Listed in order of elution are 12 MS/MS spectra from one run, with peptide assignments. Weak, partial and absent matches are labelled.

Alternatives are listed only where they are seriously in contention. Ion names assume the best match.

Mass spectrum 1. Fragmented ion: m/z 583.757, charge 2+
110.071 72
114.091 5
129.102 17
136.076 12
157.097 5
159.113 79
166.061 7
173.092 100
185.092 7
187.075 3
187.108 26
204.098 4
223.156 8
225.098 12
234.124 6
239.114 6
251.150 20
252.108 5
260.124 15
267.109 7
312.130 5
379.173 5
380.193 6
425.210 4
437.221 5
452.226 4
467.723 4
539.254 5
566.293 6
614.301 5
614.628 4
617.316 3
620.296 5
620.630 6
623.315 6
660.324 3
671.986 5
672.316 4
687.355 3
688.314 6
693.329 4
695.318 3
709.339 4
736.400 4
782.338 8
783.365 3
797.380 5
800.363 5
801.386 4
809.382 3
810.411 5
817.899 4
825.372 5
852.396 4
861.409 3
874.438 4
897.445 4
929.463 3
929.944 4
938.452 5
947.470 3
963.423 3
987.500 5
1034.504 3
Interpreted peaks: y2 204.098, b3 252.108, b5 452.226, b6 539.254, b9 800.363, b10 963.423, b8-H2O 695.318, b9-H2O 782.338, immonium H 110.071, immonium Y 136.076
Peptide: HGGTVSSSSYNA (fairly confident, 90%)
Observed mass: 1165.499 Da
Residues the ladder does not order: H1-G3, T4-V5, N11-A12

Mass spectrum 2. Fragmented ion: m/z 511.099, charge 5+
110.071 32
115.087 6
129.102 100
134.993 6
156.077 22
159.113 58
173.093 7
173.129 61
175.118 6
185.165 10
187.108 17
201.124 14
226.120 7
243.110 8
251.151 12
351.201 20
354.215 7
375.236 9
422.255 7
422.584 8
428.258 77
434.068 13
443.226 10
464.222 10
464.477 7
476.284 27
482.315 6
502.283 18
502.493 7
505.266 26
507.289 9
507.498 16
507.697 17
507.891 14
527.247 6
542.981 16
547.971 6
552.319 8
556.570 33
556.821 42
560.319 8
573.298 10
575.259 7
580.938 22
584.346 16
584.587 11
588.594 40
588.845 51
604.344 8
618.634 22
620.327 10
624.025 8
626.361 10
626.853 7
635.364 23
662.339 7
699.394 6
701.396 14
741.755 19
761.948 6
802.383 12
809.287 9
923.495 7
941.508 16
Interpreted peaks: y1 175.118, y3 375.236, y4 476.284, y5 604.344, y6 701.396, y6 2+ 351.201, y11 3+ 428.258, y12 2+ 699.394, y14 3+ 542.981, y16 3+ 624.025, y20 3+ 741.755, b2 201.124, b12 2+ 635.364, b12-H2O 2+ 626.361, b12-NH3 2+ 626.853, a2 173.129, precursor-H2O 5+ 507.498, precursor-NH3 5+ 507.697, internal PGA 226.120, internal KPGA 354.215
Peptide: TVKPGAKKDTKDSRPKLPQTLSR (confident, 99%)
Observed mass: 2550.459 Da
Residues the ladder does not order: T1-V2, P4-K7, K8-D9, T10-K11, S13-L17, L21-S22

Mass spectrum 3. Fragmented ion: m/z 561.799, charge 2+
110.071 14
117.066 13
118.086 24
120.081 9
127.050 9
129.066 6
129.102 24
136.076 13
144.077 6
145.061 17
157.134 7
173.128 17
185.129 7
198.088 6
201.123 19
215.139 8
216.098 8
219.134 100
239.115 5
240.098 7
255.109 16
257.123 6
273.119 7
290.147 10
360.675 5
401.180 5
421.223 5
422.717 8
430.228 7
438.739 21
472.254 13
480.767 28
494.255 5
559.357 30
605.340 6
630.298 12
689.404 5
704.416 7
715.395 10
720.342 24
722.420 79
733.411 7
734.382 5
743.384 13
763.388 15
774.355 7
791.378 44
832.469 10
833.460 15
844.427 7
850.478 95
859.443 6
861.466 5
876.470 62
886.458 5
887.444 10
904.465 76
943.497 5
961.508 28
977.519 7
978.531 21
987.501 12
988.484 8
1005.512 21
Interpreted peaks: y1 118.086, y2 219.134, y5 559.357, y6 722.420, y7 850.478, y8 978.531, b2 145.061, b3 273.119, b4 401.180, b6 720.342, b6 2+ 360.675, b7 791.378, b8 904.465, b9 1005.512, y2-H2O 201.123, y6-H2O 704.416, y7-H2O 832.469, y7-NH3 833.460, y8-NH3 961.508, y8-H2O 2+ 480.767, b2-H2O 127.050, b3-H2O 255.109, b7-NH3 774.355, b8-H2O 886.458, b8-NH3 887.444, b9-H2O 987.501, b9-NH3 988.484, b9-H2O 2+ 494.255, a2 117.066, a7 763.388, a8 876.470, a9 977.519, internal AL-CO 157.134, internal AL 185.129, internal SQ-H2O 198.088, internal LT 215.139, internal SQ 216.098, internal QQ 257.123, immonium Y 136.076
Peptide: GSQQYRALTV (confident, 99%)
Observed mass: 1121.583 Da
Residues the ladder does not order: G1-S2

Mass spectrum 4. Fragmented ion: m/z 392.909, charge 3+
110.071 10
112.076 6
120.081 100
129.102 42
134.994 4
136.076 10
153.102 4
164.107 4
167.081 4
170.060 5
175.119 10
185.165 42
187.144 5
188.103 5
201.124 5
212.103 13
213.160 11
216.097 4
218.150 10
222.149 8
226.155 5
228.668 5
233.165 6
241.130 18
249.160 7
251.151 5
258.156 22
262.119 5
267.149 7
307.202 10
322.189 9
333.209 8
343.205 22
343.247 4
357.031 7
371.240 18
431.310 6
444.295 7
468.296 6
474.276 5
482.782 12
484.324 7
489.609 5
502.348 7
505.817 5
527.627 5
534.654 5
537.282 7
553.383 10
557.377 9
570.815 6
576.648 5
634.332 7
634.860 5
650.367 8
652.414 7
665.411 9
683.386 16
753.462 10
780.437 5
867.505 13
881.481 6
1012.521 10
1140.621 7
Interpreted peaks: y2 218.150, y4 468.296, y6 652.414, y7 753.462, y8 867.505, y9 2+ 482.782, y9 3+ 322.189, b2 213.160, y2-NH3 201.124, a2 185.165, immonium H 110.071
Peptide: VLPNTALHLKA (confident, 99%)
Observed mass: 1175.705 Da
Residues the ladder does not order: V1-L2, A6-L7, H8-L9, K10-A11
Probably co-isolated: TRILFFNTPKKMTDYAKKR (6+, m/z 393.89): y1 175.119, b2 258.156, b3 371.240, y3 431.310, b4 484.324, y4 502.348, y5 665.411, y6 780.437, y7 881.481, y8 1012.521, y9 1140.621

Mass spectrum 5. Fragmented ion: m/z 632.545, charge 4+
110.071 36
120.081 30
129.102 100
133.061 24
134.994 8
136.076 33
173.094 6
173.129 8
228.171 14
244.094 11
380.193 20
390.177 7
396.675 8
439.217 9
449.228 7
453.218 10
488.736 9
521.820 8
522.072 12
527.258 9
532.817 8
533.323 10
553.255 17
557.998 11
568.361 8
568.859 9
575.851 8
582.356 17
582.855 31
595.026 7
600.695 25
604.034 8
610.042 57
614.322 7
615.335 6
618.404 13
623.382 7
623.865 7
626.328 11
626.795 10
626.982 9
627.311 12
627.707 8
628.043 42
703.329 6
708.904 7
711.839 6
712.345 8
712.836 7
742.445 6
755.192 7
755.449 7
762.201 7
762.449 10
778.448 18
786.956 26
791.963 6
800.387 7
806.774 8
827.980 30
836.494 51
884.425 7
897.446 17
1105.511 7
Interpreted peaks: y1 133.061, y13 2+ 711.839, b6 2+ 396.675, b7 2+ 453.218, b8 2+ 488.736, b9 1105.511, b9 2+ 553.255, b10 2+ 626.795, b12 2+ 712.836, y2-H2O 244.094, y7-NH3 800.387, y13-NH3 2+ 703.329, precursor-H2O 4+ 628.043, immonium H 110.071, immonium F 120.081, immonium Y 136.076, y13 2+ M+1 712.345
Peptide: GDYHRYLAEFATGNDRKEAAEN (fairly confident, 90%)
Observed mass: 2526.151 Da
Residues the ladder does not order: G1-Y6, A11-T12, G13-E21

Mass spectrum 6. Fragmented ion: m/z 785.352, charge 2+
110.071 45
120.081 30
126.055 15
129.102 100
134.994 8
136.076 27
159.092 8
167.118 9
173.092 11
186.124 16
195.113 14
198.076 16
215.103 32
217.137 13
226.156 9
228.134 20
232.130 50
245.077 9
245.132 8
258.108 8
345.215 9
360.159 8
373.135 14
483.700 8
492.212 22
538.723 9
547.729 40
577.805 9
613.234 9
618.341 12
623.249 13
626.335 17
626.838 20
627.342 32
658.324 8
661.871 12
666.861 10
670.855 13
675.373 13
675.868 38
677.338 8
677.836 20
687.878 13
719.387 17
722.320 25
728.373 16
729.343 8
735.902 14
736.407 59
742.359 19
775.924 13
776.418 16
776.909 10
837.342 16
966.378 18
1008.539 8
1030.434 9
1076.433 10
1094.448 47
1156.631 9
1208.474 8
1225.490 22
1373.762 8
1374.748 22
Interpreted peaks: y2 232.130, y3 345.215, b5 623.249, b6 722.320, b7 837.342, b8 966.378, b8 2+ 483.700, b9 1094.448, b9 2+ 547.729, b10 1225.490, y2-NH3 215.103, b6-CH4SO 658.324, b9-H2O 1076.433, b9-H2O 2+ 538.723, b10-NH3 1208.474, internal DEQ 373.135, internal SM[Oxidation]KE 492.212
Peptide: MSM[Oxidation]KEVDEQMLNV (leaning, 65%); M[Oxidation]SMKEVDEQMLNV (doubtful, 30%)
The fragments leave the site open.
Observed mass: 1568.689 Da

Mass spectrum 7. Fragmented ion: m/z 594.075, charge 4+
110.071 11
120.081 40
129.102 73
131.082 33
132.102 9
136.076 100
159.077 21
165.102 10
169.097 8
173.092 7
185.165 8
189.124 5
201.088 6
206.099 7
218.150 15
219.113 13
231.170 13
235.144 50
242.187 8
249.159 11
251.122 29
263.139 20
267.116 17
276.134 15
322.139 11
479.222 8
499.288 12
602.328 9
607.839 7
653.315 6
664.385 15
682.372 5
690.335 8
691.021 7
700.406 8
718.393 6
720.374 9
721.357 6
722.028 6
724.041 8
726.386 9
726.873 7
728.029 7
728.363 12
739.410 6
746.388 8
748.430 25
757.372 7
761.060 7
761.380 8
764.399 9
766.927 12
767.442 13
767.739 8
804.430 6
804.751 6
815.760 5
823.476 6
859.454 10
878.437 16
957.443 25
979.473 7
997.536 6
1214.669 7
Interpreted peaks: y2 218.150, y11 1214.669, y11 2+ 607.839, y12 2+ 664.385, y14 2+ 748.430, y14 3+ 499.288, b2 159.077, b3 322.139, b7 764.399, b8 878.437, b7-H2O 746.388, a2 131.082, immonium Y 136.076
Peptide: SAYIKNSNPALNDNLEKGLLKA (fairly confident, 90%)
Observed mass: 2372.271 Da
Residues the ladder does not order: S1-A2, I4-S7, P9-A10, N12-L20, K21-A22

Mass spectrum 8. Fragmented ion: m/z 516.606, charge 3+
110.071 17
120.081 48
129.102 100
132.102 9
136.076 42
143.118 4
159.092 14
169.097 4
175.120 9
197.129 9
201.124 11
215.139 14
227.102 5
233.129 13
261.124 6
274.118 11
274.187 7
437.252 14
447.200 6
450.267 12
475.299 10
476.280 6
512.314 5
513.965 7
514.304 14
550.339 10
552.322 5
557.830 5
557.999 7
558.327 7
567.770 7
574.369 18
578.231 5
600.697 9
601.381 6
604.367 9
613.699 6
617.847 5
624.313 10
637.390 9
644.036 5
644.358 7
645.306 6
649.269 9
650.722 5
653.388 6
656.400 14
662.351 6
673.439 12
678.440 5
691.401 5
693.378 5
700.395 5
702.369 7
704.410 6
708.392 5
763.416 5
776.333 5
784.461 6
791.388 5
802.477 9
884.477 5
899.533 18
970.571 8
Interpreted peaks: y4 475.299, y5 574.369, y6 673.439, y7 802.477, y8 899.533, y8 2+ 450.267, y9 970.571, y11 2+ 644.358, b2 261.124, b3 447.200, b5 649.269, y2-NH3 201.124, y6-NH3 656.400, y7-H2O 784.461, a2 233.129, immonium Y 136.076, immonium W 159.092
Peptide: PYWMAPEVVTRKA (confident, 99%)
Observed mass: 1546.796 Da
Residues the ladder does not order: P1-Y2, T10-A13

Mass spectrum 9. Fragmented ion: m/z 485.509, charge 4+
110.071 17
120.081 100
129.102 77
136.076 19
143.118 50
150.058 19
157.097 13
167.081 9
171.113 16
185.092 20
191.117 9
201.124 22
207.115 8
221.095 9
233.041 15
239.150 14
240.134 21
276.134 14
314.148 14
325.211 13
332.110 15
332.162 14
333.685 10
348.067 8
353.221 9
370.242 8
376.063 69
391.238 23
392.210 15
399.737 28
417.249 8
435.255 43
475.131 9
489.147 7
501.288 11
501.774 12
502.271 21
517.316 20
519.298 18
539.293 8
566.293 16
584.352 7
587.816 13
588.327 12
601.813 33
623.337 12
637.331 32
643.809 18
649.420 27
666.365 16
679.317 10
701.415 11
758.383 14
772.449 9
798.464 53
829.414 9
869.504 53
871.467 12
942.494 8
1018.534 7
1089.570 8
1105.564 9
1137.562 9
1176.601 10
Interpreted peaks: y1 150.058, y3 391.238, y4 519.298, y5 666.365, y5 2+ 333.685, b2 185.092, b3 332.162, b5 502.271, b9 2+ 501.774, b10 2+ 566.293, b11 2+ 601.813, b12 2+ 637.331, y4-H2O 501.288, b2-H2O 167.081, b3-H2O 314.148, b8-H2O 869.504, b8-H2O 2+ 435.255, a2 157.097, internal FQKL 517.316, immonium F 120.081
Peptide: PSFLGKRTDEAAFQKLM (confident, 99%)
Observed mass: 1938.007 Da
Residues the ladder does not order: P1-S2, L4-G5, K6-D9, K15-L16

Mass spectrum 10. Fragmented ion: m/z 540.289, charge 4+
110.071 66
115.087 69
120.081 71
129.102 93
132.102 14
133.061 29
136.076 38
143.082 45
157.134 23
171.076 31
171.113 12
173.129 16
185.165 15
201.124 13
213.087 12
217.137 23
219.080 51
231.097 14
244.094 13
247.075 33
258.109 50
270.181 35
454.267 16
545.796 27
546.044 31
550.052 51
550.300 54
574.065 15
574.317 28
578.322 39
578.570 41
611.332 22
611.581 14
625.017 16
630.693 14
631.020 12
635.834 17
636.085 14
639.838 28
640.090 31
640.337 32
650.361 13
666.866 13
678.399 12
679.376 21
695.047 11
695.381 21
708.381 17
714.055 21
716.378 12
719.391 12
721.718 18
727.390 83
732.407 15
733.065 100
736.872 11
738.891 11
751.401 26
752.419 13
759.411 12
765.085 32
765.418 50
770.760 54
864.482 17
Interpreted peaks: y1 133.061, y6 751.401, y7 864.482, y12 2+ 695.381, y13 2+ 738.891, b2 213.087, b4 454.267, y2-H2O 244.094, immonium H 110.071, immonium F 120.081
Peptide: PDKLLDSSTVTHLFKITEN (fairly confident, 90%)
Observed mass: 2157.127 Da
Residues the ladder does not order: P1-D2, K3-L4, L5-D6, S8-H12, F14-E18

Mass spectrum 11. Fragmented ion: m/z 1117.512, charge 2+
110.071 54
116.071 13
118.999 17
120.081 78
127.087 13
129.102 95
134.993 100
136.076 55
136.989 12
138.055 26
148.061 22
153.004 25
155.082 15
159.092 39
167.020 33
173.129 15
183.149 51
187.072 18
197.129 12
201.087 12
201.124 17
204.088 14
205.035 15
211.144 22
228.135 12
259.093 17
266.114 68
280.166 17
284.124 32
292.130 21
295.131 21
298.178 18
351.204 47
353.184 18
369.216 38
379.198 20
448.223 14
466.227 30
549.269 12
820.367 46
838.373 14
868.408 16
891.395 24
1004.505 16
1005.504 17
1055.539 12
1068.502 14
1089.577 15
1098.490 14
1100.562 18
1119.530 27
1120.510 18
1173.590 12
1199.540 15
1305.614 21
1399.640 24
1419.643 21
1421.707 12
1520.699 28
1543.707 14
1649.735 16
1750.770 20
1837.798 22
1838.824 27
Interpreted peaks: y1 148.061, y2 295.131, y7 820.367, y8 891.395, y9 1004.505, y10 1119.530, y11 1305.614, y12 1419.643, y13 1520.699, y14 1649.735, y15 1750.770, y16 1837.798, b2 187.072, b3 284.124, b3-H2O 266.114, b4-H2O 379.198, b5-H2O 466.227, b10-NH3 1098.490, internal PLS-H2O 280.166, internal SGF 292.130, internal PLS 298.178, immonium H 110.071, immonium F 120.081, immonium W 159.092, y9 M+1 1005.504
Peptide: EGPLSTETNWDIAHMISGFE (confident, 99%)
Observed mass: 2233.009 Da
Residues the ladder does not order: E1-G2, H14-G18

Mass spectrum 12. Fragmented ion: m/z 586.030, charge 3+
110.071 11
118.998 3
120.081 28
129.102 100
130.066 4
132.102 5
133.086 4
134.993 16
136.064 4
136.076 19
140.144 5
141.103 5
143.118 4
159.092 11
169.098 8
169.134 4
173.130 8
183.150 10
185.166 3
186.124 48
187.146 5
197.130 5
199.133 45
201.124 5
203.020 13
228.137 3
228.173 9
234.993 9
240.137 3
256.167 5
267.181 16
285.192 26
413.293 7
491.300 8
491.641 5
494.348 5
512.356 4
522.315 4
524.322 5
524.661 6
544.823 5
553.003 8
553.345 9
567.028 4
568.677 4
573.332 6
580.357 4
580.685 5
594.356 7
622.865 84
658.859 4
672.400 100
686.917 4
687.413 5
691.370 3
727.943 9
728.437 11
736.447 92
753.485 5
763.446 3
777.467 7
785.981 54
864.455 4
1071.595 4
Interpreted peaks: y10 2+ 544.823, y11 2+ 594.356, y12 2+ 622.865, y13 2+ 672.400, y14 2+ 736.447, y14 3+ 491.300, y15 2+ 785.981, y15 3+ 524.322, b2 186.124, b3 285.192, b5 512.356, y15-NH3 2+ 777.467, b2-NH3 169.098, b3-H2O 267.181, b5-H2O 494.348, precursor-NH3 3+ 580.357, internal KV 228.173, internal VGV 256.167, immonium F 120.081, y15 3+ M+1 524.661
Peptide: GKVKVGVNGFGRIGRLV (fairly confident, 90%)
Observed mass: 1755.068 Da
Residues the ladder does not order: G1-K2, N8-V17

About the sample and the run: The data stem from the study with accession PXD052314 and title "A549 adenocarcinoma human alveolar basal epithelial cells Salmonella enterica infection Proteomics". The study's record names Escherichia coli and Homo sapiens. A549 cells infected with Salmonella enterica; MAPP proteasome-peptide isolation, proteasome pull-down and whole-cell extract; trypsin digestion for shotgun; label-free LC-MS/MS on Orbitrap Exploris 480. Sample conditions: strain: A549; material: cells. A protease was not used on the sample before the peptides were measured. Instrument used: Orbitrap Exploris 480. Fragmentation used: HCD.